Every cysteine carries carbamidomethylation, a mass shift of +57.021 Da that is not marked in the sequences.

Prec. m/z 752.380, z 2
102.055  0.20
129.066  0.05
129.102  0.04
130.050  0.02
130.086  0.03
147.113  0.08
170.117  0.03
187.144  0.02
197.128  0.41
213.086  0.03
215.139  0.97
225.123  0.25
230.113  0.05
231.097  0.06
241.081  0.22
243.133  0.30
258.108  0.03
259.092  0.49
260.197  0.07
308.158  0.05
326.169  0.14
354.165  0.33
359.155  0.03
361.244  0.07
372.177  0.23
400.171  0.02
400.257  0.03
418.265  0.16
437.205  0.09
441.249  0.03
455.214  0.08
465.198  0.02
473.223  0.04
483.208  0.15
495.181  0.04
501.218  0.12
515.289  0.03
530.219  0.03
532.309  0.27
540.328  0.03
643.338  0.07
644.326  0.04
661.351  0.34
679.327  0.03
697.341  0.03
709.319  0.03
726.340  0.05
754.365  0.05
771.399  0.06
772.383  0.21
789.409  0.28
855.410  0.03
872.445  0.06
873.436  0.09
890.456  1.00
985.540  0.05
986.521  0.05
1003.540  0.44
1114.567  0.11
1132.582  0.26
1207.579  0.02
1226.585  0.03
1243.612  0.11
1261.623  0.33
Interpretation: EIEELTQENGTLK 99%
Modifications: none; Chemical formula: C63H106N16O26; Theoretical neutral mass: 1502.7464 Da; Intensity explained: 84%; Backbone bonds with an ion: 11 of 12
Explained peaks: 147.11 [y1] | 260.20 [y2] | 361.24 [y3] | 418.27 [y4] | 532.31 [y5] | 661.35 [y6] | 789.41 [y7] | 890.46 [y8] | 1003.54 [y9] | 1132.58 [y10] | 1261.62 [y11] | 243.13 [b2] | 372.18 [b3] | 501.22 [b4] | 129.10 [y1-18] | 130.09 [y1-17] | 400.26 [y4-18] | 643.34 [y6-18] | 644.33 [y6-17] | 771.40 [y7-18] | 772.38 [y7-17] | 872.45 [y8-18] | 873.44 [y8-17] | 986.52 [y9-17] | 1114.57 [y10-18] | 1243.61 [y11-18] | 225.12 [b2-18] | 354.17 [b3-18] | 483.21 [b4-18] | 697.34 [b6-18] | 102.06 [a1] | 215.14 [a2] | 473.22 [a4] | 230.11 [int TQ] | 231.10 [int EE-28] | 241.08 [int EE-18] | 258.11 [int QE] | 259.09 [int EE] | 359.16 [int TQE]

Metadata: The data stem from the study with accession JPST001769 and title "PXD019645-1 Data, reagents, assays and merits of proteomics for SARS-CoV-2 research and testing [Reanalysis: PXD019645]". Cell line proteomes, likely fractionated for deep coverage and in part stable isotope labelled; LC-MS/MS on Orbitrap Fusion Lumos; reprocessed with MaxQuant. Digested with trypsin. The peptides were measured on Orbitrap Fusion Lumos.